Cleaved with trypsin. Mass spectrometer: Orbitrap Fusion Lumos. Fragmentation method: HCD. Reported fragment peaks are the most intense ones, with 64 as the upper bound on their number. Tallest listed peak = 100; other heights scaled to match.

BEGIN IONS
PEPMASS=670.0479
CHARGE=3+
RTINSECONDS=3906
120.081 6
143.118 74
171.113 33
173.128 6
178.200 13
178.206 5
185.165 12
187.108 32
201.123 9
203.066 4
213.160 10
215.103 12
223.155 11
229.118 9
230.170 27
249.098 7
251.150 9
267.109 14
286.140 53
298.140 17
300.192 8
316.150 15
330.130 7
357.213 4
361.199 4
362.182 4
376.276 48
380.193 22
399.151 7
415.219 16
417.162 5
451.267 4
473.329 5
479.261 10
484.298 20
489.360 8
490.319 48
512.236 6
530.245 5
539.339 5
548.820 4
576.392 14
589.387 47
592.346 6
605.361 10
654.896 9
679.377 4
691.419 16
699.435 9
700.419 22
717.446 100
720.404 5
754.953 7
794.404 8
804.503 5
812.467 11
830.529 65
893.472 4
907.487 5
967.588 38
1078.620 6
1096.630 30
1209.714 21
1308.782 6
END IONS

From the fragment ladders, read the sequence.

The uncharged mass of the precursor at m/z 670.0479 (3+) is 2007.122 Da.

y ladder as read from the C-terminus, with water plus a proton (19.018) as the base:
y1 376.276: +357.258 = K(+229.16)
y2 490.319: +114.043 = N
y3 589.387: +99.068 = V
y4 717.446: +128.059 = Q
y5 830.529: +113.083 = L/I
y6 967.588: +137.059 = H
y7 1096.630: +129.042 = E
y8 1209.714: +113.084 = L/I
y9 1308.782: +99.068 = V
Taking the last y ion from MH+ leaves 699.35 = a gap, not read here

Beginning at a proton (1.007), read the b ions from the N-terminus:
b2 171.113: +170.106 = a mass that would fit A + V, or G + L/I
b3 286.140: +115.027 = D

From b 286.140, y 1308.782 and the neutral mass: 414.21 = a gap, not read here

Combined: <170.106>D<414.21>VLEHLQVNK[TMT6plex]. These steps give only the mass of each gap. Read L as L or I.

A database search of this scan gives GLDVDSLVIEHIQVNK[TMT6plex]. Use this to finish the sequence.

GL accounts for the 170.106 gap (calc. 170.106).
VDSL accounts for the 414.21 gap (calc. 414.211).
Whole peptide: calculated 2007.120 Da, measured 2007.122.

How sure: 99%
Identified fragments: 143.12 a2 | 171.11 b2 | 173.13 internal SL-CO | 185.17 internal LV-CO | 187.11 internal DV-CO | 201.12 internal SL | 203.07 internal DS | 213.16 internal LV | 215.10 internal DV | 223.16 internal HI-CO | 229.12 internal LD | 230.17 intact tag | 249.10 internal EH-H2O | 251.15 internal HI | 267.11 internal EH | 286.14 b3 | 298.14 internal DSL-H2O | 300.19 internal SLV | 316.15 internal DSL | 330.13 internal DVD | 362.18 internal IEH-H2O | 376.28 y1 | 380.19 internal IEH | 415.22 internal VDSL | 417.16 internal DVDS | 479.26 internal VIEH | 484.30 y6(2+) | 490.32 y2 | 548.82 y7(2+) | 589.39 y3 | 605.36 y8(2+) | 654.90 y9(2+) | 699.44 y4-H2O | 700.42 y4-NH3 | 717.45 y4 | 754.95 y11(2+) | 812.47 y12(2+) | 830.53 y5 | 967.59 y6 | 1078.62 y7-H2O | 1096.63 y7 | 1209.71 y8 | 1308.78 y9